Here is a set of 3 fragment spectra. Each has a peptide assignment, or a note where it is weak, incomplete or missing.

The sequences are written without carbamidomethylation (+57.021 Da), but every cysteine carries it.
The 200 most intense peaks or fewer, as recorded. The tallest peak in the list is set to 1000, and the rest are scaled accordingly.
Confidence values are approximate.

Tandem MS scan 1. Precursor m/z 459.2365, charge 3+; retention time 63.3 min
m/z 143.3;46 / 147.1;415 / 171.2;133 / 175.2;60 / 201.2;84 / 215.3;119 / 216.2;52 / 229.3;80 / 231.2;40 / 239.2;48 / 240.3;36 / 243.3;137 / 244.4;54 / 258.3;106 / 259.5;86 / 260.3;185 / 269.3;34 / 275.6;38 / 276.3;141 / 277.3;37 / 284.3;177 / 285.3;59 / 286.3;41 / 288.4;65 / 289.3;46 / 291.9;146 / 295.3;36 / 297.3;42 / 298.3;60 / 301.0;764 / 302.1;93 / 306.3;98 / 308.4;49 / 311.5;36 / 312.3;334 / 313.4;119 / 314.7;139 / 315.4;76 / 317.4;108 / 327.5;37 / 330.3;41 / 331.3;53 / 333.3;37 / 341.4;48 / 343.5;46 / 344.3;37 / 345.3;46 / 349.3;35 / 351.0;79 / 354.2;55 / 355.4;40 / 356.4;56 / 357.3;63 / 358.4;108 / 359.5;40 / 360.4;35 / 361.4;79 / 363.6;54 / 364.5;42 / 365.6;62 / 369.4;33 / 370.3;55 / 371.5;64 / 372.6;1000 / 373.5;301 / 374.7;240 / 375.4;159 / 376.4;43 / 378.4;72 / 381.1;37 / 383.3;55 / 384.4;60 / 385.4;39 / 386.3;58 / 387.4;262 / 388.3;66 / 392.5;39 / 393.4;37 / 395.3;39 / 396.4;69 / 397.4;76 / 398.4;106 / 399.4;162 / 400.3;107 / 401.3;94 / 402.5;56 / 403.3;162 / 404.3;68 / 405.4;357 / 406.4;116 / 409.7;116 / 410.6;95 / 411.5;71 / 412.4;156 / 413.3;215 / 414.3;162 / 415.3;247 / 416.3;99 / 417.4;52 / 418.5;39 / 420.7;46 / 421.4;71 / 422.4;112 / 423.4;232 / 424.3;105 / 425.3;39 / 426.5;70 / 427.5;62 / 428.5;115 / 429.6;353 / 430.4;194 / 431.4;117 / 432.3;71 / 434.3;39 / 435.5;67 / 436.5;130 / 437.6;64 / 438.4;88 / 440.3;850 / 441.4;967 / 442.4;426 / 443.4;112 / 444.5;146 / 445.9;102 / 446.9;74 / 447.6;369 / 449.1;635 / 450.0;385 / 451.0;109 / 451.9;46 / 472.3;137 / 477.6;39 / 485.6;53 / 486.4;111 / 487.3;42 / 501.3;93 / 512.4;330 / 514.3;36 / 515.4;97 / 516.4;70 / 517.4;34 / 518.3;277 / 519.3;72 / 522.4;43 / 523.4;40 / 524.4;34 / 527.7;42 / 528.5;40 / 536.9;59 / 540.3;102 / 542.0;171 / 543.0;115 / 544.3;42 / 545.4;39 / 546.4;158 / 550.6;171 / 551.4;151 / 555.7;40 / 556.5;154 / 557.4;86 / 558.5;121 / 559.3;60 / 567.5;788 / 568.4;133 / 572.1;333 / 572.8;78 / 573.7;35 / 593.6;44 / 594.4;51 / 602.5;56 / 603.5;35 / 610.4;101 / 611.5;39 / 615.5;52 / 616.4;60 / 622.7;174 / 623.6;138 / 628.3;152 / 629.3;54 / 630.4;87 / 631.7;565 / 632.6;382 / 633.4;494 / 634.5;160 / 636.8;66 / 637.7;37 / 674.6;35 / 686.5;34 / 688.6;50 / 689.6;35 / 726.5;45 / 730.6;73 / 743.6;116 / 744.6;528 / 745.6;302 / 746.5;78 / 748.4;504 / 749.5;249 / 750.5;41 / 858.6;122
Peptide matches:
1. M(ox)ELQINIQNTR - 40%
Measured neutral mass: 1374.688 Da
Interpreted peaks: 276.3 = y(2), 429.6 = b(7) 2+ or y(7) 2+, 501.3 = b(4)-NH3 or y(4)-NH3, 518.3 = b(4) or y(4), 550.6 = y(9) 2+, 631.7 = y(5) or b(5), 858.6 = b(7) or y(7)

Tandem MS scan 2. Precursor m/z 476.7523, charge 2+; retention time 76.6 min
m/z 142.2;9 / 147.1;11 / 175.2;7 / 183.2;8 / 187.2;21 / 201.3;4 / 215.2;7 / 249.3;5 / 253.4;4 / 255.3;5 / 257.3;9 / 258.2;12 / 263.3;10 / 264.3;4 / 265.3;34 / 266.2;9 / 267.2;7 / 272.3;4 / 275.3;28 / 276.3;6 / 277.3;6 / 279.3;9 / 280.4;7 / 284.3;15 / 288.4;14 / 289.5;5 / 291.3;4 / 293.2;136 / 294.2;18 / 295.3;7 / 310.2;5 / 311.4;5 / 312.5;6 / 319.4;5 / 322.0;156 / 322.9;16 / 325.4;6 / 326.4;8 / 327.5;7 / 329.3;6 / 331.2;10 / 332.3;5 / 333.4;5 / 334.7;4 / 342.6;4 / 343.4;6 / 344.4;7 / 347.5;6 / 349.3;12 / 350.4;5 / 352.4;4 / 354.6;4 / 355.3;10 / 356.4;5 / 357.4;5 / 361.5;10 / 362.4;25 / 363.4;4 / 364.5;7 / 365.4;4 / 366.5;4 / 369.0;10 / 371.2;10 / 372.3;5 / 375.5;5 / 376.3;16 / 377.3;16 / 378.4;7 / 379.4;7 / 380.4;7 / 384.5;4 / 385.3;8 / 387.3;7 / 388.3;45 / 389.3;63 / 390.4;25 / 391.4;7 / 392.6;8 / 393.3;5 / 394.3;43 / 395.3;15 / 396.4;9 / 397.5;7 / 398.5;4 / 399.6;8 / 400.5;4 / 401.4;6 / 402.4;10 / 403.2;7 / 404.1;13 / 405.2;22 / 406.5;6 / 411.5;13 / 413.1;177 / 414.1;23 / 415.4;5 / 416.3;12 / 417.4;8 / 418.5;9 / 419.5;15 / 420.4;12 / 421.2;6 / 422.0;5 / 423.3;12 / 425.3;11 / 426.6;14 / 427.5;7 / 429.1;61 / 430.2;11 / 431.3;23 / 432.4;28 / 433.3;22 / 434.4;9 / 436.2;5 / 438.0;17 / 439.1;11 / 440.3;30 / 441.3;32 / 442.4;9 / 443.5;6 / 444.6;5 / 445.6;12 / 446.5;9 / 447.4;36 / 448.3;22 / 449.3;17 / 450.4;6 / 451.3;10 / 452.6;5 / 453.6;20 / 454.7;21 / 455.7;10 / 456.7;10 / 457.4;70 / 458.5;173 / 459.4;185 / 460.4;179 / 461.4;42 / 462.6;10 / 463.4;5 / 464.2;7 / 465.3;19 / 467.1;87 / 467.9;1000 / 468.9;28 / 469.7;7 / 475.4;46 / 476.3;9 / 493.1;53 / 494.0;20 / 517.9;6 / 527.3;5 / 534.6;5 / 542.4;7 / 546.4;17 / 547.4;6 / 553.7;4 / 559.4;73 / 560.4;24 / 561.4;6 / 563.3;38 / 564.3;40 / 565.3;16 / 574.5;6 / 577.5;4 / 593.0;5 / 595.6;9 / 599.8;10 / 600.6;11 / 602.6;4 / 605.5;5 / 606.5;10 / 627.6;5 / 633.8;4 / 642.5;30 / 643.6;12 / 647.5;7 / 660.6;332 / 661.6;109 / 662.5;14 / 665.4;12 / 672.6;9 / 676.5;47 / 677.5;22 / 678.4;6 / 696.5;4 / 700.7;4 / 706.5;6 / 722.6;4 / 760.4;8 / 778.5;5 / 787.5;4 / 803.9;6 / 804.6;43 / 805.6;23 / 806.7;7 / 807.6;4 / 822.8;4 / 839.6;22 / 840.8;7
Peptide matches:
1. M(ox)VM(ox)VANKK - 98%
Mods: oxidation on M1 and oxidation on M3
Calculated monoisotopic mass: 951.4882 Da
Mass error: +2.0 ppm
Intensity explained: 30%
Bond coverage: 4 of 7
Source protein: Zinc finger CCCH domain-containing protein 14 (ZC3H14, Q6PJT7)
Species: Homo sapiens
Measured neutral mass: 951.490 Da
Interpreted peaks: 275.3 = y(2), 389.3 = y(3), 394.3 = b(3), 395.3 = b(3) M+1, 460.4 = y(4), 461.4 = y(4) M+1, 467.9 = prec-H2O 2+, 559.4 = y(5), 560.4 = y(5) M+1, 564.3 = b(5), 565.3 = b(5) M+1

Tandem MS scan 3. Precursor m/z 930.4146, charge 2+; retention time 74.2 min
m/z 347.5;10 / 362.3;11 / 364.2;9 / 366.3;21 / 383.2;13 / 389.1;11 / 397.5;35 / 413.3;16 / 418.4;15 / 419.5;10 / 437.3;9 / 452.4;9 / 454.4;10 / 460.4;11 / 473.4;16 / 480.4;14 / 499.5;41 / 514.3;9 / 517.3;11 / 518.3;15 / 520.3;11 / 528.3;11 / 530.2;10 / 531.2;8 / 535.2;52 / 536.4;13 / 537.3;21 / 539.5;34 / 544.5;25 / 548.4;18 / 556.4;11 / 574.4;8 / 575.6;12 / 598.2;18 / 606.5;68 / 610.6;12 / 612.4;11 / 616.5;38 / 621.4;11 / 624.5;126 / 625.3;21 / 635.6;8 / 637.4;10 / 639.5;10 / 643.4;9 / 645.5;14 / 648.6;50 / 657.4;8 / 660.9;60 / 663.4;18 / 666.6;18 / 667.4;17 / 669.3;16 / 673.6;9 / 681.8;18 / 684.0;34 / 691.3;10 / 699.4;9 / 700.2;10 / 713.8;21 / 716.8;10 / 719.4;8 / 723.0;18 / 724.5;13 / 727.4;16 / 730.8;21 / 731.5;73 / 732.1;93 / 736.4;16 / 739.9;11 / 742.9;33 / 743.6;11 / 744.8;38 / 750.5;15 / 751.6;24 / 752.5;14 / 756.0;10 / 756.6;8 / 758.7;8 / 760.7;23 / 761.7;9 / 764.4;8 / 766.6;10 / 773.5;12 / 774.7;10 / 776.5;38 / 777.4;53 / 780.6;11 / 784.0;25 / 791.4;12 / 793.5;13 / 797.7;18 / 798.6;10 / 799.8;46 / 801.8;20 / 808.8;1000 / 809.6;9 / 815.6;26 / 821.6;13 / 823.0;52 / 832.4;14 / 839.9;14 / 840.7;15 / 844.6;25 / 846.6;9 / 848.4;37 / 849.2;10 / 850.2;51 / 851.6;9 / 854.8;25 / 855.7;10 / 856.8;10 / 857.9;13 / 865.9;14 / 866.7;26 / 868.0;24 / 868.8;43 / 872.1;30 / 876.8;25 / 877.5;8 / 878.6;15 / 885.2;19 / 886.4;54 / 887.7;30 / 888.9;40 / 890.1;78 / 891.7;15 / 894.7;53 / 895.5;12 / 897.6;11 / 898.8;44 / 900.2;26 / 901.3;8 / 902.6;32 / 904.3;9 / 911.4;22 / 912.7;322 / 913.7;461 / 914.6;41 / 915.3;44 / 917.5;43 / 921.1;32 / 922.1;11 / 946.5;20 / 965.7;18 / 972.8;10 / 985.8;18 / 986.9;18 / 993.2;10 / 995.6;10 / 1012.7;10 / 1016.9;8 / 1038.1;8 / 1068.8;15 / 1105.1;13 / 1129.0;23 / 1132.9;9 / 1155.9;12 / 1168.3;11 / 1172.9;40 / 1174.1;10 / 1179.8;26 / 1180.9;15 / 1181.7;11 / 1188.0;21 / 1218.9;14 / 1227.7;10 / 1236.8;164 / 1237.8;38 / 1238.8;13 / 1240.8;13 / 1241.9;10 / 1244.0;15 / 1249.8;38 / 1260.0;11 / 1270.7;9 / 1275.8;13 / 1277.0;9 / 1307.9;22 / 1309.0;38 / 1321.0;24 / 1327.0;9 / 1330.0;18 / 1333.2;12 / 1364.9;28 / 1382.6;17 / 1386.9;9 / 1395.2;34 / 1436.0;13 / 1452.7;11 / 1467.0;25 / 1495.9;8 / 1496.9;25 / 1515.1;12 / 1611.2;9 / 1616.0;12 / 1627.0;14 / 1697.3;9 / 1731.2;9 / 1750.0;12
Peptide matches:
1. EDPGPGAGPSM(ox)AETEALSK - 90%
Mods: oxidation on M11
Calculated monoisotopic mass: 1858.8255 Da
Mass error: -5.8 ppm
Intensity explained: 29%
Bond coverage: 8 of 18
Source protein: Isoform 3 of Protein HTATIP2 (HTATIP2, Q9BUP3-3)
Species: Homo sapiens
Measured neutral mass: 1858.815 Da
Interpreted peaks: 535.2 = b(6)-H2O, 536.4 = b(6)-H2O M+1, 606.5 = b(7)-H2O, 624.5 = b(7), 625.3 = b(7) M+1, 648.6 = y(6), 731.5 = y(15) 2+, 777.4 = y(7), 808.8 = y(17) 2+, 1179.8 = y(11), 1180.9 = y(11) M+1, 1236.8 = y(12), 1237.8 = y(12) M+1, 1307.9 = y(13), 1364.9 = y(14)

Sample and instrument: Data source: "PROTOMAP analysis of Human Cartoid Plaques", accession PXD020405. In terms of species, the sample is from Homo sapiens. 100 µg protein extract separated on 10% SDS-PAGE; each lane cut into 22 bands, in-gel trypsin digestion; label-free LC-MS/MS on LTQ or LTQ Orbitrap Velos. Digest: trypsin. Ions fragmented via CID. MS2 resolution: low (0.5 m/z tolerance).